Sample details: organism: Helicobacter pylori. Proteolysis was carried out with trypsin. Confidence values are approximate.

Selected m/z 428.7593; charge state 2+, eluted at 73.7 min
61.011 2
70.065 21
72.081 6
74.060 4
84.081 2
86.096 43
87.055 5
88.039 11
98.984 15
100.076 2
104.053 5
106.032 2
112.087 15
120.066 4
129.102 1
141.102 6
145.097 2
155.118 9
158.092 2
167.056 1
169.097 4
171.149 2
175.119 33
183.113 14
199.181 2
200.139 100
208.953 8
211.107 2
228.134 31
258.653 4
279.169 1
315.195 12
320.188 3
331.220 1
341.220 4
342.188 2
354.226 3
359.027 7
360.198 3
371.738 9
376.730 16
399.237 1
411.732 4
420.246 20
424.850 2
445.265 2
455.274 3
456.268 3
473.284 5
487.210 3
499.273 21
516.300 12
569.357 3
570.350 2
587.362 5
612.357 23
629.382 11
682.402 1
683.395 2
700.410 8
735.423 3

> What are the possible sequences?
1) NIIANRR | 99%

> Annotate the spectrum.
86.096 -> Imm-L/I | 87.055 -> a1 | 112.087 -> Imm-R-NH3 | 158.092 -> y1-NH3 | 175.119 -> y1 | 200.139 -> a2 | 211.107 -> b2-NH3 | 228.134 -> b2 | 258.653 -> y4++ | 315.195 -> y5++ | 331.220 -> y2 | 341.220 -> b3 | 342.188 -> internal ANR | 371.738 -> y6++ | 420.246 -> prec-NH3++ | 445.265 -> y3 | 455.274 -> internal IANR | 499.273 -> y4-NH3 | 516.300 -> y4 | 612.357 -> y5-NH3 | 629.382 -> y5 | 682.402 -> b6